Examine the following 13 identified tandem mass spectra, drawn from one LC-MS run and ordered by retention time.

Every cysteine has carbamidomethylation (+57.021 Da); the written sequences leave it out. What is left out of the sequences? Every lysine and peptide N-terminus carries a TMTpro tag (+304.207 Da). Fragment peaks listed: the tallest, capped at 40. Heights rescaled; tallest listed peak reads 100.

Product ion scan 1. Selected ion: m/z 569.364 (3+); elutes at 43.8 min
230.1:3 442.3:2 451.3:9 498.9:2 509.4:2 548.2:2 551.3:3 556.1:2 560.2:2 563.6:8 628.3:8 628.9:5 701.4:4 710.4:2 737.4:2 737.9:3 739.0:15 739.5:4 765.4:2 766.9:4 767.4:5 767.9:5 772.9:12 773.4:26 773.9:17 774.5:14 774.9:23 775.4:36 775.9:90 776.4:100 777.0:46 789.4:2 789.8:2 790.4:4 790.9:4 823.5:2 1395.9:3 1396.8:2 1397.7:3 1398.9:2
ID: GFSNLKK 90%
Bonds covered: 4 of 6
Source protein: C-1-tetrahydrofolate synthase, cytoplasmic (MTHFD1, P11586)
Location: 734-740
Organism: Homo sapiens
Fragment ions: {"442.3": "y2(2+)", "451.3": "y1", "498.9": "y3(2+)", "509.4": "b2", "563.6": "p-H2O(3+)", "628.3": "b6(2+)", "710.4": "b4", "823.5": "b5"}

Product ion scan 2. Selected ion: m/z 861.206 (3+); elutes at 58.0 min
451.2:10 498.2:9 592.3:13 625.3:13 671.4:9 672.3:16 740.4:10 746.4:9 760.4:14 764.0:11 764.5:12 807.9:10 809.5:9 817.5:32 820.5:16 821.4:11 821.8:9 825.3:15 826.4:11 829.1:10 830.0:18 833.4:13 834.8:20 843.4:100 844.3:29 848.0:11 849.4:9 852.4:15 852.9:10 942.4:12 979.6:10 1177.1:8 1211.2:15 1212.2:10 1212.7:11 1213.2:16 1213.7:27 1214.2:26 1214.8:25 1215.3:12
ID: KKPLFITTDSSK 90%
Bonds covered: 5 of 11
Source protein: Lysine-specific demethylase 3B (KDM3B, Q7LBC6)
Location: 689-700
Organism: Homo sapiens
Fragment ions: {"451.2": "y1", "625.3": "y3", "740.4": "y4", "764.0": "b5(2+)", "820.5": "b6(2+)", "942.4": "y6", "979.6": "b9(2+)"}

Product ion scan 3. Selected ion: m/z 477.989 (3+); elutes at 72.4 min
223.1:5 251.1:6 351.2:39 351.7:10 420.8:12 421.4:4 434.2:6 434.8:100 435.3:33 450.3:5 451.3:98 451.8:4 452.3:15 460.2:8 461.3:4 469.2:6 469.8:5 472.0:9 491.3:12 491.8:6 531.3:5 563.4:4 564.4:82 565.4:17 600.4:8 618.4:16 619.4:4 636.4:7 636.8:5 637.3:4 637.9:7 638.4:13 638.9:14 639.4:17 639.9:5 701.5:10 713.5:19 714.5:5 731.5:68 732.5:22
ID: LISIHIK 95%
Bonds covered: 5 of 6
Fragment ions: {"351.2": "y3(2+)", "434.8": "b5(2+)", "451.3": "y1", "472.0": "p-H2O(3+)", "491.3": "b6(2+)", "531.3": "b2", "564.4": "y2", "565.4": "y2 13C", "600.4": "b3-H2O", "618.4": "b3", "619.4": "b3 13C", "701.5": "y3", "713.5": "b4-H2O", "714.5": "b4-H2O 13C", "731.5": "b4", "732.5": "b4 13C"}

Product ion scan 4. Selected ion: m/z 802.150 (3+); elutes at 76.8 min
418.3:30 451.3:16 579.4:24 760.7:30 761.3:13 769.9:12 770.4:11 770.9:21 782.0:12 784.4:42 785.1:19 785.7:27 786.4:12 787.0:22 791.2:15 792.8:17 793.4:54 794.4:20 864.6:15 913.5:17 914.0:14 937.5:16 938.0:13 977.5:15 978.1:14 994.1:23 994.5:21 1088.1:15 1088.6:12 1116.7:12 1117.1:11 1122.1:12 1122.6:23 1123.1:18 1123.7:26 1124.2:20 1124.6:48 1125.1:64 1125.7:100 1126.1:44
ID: ILGYINTGKQEGAK 90%
Bonds covered: 6 of 13
Source protein: Aldehyde dehydrogenase, mitochondrial (ALDH2, P05091)
Location: 370-383
Organism: Homo sapiens
Fragment ions: {"418.3": "b1", "451.3": "y1", "579.4": "y3", "770.9": "y9(2+)", "785.1": "b9(2+)", "864.6": "b5", "913.5": "b11(2+)", "937.5": "y12(2+)", "977.5": "b13(2+)", "994.1": "y13(2+)"}

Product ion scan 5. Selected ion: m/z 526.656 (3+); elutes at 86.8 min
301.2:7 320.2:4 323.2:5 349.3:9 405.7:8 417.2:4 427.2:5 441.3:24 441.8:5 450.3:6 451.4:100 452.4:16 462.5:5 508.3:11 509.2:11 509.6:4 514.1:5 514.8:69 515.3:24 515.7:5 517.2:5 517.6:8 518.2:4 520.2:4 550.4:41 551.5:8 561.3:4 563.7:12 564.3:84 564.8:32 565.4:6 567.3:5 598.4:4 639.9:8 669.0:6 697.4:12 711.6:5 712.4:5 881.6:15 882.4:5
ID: YVSVGAFVK 99%
Bonds covered: 5 of 8
Source protein: Transmembrane protein 222 (TMEM222, Q9H0R3)
Location: 178-186
Organism: Homo sapiens
Fragment ions: {"349.3": "y3(2+)", "405.7": "b5(2+)", "441.3": "b6(2+)", "451.4": "y1", "452.4": "y1 13C", "514.8": "b7(2+)", "550.4": "y2", "551.5": "y2 13C", "564.3": "b8(2+)", "567.3": "b2", "697.4": "y3", "881.6": "b6", "882.4": "b6 13C"}

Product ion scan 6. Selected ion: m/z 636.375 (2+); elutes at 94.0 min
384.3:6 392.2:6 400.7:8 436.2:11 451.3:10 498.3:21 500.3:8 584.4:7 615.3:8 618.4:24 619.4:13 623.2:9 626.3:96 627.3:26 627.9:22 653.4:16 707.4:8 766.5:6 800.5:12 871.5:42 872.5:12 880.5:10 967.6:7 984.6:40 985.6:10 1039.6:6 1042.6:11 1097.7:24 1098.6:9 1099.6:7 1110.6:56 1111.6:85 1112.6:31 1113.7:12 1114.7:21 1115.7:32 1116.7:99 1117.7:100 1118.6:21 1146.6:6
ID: SNFFAIIR 99%
Bonds covered: 7 of 7
Source protein: Nesprin-2 (SYNE2, Q8WXH0)
Location: 2837-2844
Organism: Homo sapiens
Fragment ions: {"384.3": "y3-NH3", "392.2": "b1", "619.4": "y5", "653.4": "b3", "766.5": "y6", "800.5": "b4", "871.5": "b5", "872.5": "b5 13C", "880.5": "y7", "967.6": "b6-NH3", "984.6": "b6", "985.6": "b6 13C", "1097.7": "b7", "1098.6": "b7 13C"}

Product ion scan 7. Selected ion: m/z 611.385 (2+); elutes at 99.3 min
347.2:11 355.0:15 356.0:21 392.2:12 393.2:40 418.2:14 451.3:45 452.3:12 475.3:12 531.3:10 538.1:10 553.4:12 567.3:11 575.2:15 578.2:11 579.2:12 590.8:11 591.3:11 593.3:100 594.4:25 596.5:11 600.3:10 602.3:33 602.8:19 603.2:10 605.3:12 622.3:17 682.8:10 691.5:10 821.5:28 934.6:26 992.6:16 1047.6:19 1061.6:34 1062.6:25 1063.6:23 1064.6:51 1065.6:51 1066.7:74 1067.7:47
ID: GLFAQLIR 98%
Bonds covered: 5 of 7
Source protein: Solute carrier family 25 member 33 (SLC25A33, Q9BSK2)
Location: 290-297
Organism: Homo sapiens
Fragment ions: {"475.3": "b2", "600.3": "y5", "602.3": "p-H2O(2+)", "622.3": "b3", "821.5": "b5", "934.6": "b6", "1047.6": "b7"}

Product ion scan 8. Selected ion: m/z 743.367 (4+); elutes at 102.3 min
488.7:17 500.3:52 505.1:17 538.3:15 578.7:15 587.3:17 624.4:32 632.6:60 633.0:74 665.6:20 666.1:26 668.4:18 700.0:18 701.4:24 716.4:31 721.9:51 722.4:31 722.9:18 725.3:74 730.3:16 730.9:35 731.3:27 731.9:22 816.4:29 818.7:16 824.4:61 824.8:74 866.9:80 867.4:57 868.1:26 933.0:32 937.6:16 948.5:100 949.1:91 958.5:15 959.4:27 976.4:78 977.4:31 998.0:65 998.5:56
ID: YAEYFLRPM[Oxidation]LQYVCDNSPEVR 90%
Bonds covered: 9 of 20
Source protein: Importin-5 (IPO5, O00410)
Location: 902-922
Organism: Homo sapiens
Fragment ions: {"500.3": "y4", "538.3": "y9(2+)", "587.3": "y5", "624.4": "b7(2+)", "668.4": "b3", "701.4": "y6", "816.4": "y7", "866.9": "b11(2+)", "948.5": "b12(2+)", "958.5": "y8-H2O", "959.4": "y8-NH3", "976.4": "y8", "977.4": "y8 13C", "998.0": "b13(2+)"}

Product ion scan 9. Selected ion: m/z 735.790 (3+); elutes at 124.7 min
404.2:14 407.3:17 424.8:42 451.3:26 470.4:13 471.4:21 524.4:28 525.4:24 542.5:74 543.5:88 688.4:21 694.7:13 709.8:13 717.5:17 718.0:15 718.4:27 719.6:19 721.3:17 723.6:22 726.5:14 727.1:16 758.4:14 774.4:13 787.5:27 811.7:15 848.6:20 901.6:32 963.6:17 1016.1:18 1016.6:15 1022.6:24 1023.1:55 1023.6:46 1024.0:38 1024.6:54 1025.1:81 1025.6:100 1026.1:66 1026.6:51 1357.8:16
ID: VVNAVLTQIDQIKR 90%
Bonds covered: 6 of 13
Source protein: Pachytene checkpoint protein 2 homolog (TRIP13, Q15645)
Location: 276-289
Organism: Homo sapiens
Fragment ions: {"404.2": "b1", "424.8": "y4(2+)", "688.4": "b4", "709.8": "y9(2+)", "787.5": "b5", "848.6": "y4", "901.6": "y13(2+)", "963.6": "y5", "1016.1": "b13(2+)", "1357.8": "b10"}

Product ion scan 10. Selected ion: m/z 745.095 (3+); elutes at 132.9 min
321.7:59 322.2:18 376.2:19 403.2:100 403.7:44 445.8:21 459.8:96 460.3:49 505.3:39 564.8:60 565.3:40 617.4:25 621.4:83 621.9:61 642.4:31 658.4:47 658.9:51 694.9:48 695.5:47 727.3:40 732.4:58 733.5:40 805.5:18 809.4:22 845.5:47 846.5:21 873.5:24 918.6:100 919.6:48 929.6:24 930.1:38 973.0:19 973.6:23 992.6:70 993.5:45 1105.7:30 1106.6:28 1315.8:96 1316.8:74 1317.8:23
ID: TVHYLPILFIDQLSNR 99%
Bonds covered: 12 of 15
Source protein: Lipid scramblase CLPTM1L (CLPTM1L, Q96KA5)
Location: 206-221
Organism: Homo sapiens
Fragment ions: {"321.7": "b3(2+)", "376.2": "y3", "403.2": "b4(2+)", "459.8": "b5(2+)", "505.3": "b2", "564.8": "b7(2+)", "617.4": "y5", "621.4": "b8(2+)", "642.4": "b3", "658.4": "y11(2+)", "694.9": "b9(2+)", "732.4": "y6", "805.5": "b4", "809.4": "b11(2+)", "845.5": "y7", "846.5": "y7 13C", "873.5": "b12(2+)", "918.6": "b5", "919.6": "b5 13C", "929.6": "b13(2+)", "973.0": "b14(2+)", "992.6": "y8", "993.5": "y8 13C", "1105.7": "y9", "1315.8": "y11", "1316.8": "y11 13C"}

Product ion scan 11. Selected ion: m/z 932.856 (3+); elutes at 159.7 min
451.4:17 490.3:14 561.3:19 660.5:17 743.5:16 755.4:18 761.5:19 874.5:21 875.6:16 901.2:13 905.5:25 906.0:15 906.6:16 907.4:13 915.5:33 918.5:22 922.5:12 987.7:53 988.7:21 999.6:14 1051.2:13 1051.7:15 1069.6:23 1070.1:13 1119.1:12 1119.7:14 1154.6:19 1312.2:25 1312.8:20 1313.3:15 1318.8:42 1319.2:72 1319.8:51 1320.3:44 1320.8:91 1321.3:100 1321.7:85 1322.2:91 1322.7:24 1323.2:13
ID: GQAVTLLPFFTSLTGGSLEELRR 90%
Bonds covered: 6 of 22
Source protein: DNA-dependent protein kinase catalytic subunit (PRKDC, P78527)
Location: 1690-1712
Organism: Homo sapiens
Fragment ions: {"490.3": "b2", "561.3": "b3", "660.5": "b4", "743.5": "b5-H2O", "761.5": "b5", "874.5": "b6", "905.5": "y16(2+)", "987.7": "b7", "988.7": "b7 13C", "999.6": "y9-NH3", "1119.1": "y20(2+)"}

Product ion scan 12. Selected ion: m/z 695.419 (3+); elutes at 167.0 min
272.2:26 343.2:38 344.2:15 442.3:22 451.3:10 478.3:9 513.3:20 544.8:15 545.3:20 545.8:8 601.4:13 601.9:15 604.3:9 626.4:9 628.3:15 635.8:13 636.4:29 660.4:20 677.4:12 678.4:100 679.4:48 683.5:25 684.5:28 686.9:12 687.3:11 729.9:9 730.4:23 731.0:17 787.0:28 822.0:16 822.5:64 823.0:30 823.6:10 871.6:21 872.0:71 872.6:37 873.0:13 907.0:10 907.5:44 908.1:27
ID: LPIPEYALSLGLAVAPR 90%
Bonds covered: 7 of 16
Source protein: Probable ATP-dependent RNA helicase DDX10 (DDX10, Q13206)
Location: 493-509
Organism: Homo sapiens
Fragment ions: {"272.2": "y2", "343.2": "y3", "442.3": "y4", "513.3": "y5", "601.4": "b8(2+)", "626.4": "y6", "683.5": "y7", "730.4": "b11(2+)", "787.0": "b12(2+)", "822.0": "b13(2+)", "871.6": "b14(2+)", "907.5": "b15(2+)"}

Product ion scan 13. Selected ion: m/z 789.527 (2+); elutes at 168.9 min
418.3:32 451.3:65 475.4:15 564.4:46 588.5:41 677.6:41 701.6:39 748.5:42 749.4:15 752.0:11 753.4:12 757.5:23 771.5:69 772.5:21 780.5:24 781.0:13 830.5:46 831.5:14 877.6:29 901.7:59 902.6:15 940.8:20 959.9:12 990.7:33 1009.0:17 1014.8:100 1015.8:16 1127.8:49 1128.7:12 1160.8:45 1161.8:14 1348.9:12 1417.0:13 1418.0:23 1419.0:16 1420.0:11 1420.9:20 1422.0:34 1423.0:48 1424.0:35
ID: LGLLEALLK 99%
Bonds covered: 8 of 8
Source protein: THO complex subunit 2 (THOC2, Q8NI27)
Location: 346-354
Organism: Homo sapiens
Fragment ions: {"418.3": "b1", "451.3": "y1", "475.4": "b2", "564.4": "y2", "588.5": "b3", "677.6": "y3", "701.6": "b4", "748.5": "y4", "749.4": "y4 13C", "780.5": "p-H2O(2+)", "830.5": "b5", "831.5": "b5 13C", "877.6": "y5", "901.7": "b6", "902.6": "b6 13C", "990.7": "y6", "1014.8": "b7", "1015.8": "b7 13C", "1127.8": "b8", "1128.7": "b8 13C", "1160.8": "y8", "1161.8": "y8 13C"}

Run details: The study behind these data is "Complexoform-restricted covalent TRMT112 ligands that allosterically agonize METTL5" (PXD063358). Taxon: Homo sapiens. Chemical proteomic (activity-based protein profiling) study of bicyclopyrrolidine acrylamide stereoprobes to find proteins they engage stereoselectively in human cancer cells, leading to a TRMT112 ligand that acts only in the METTL5 complex. These runs are fractions of one TMT multiplex from protein-directed ABPP in Ramos cells pretreated with non-alkyne competitors or DMSO and then with stereomatched alkyne probes. The sample: strain: Ramos; material: cells; extract: streptavidin enrichment of probe-labelled proteins (protein-directed ABPP); method: TMT multiplex, MS3, Orbitrap; multiplexed conditions: DMSO or competitors FWG-1A, FWG-1B, FWG-2A, FWG-2B (50 µM, 3 h) followed by alkyne probes FWG-3A, FWG-3B, FWG-4A, FWG-4B (10 µM, 1 h); fraction: 01. Protease: trypsin. Fragmented by CID. Expect fragment mass errors of up to 0.5 m/z.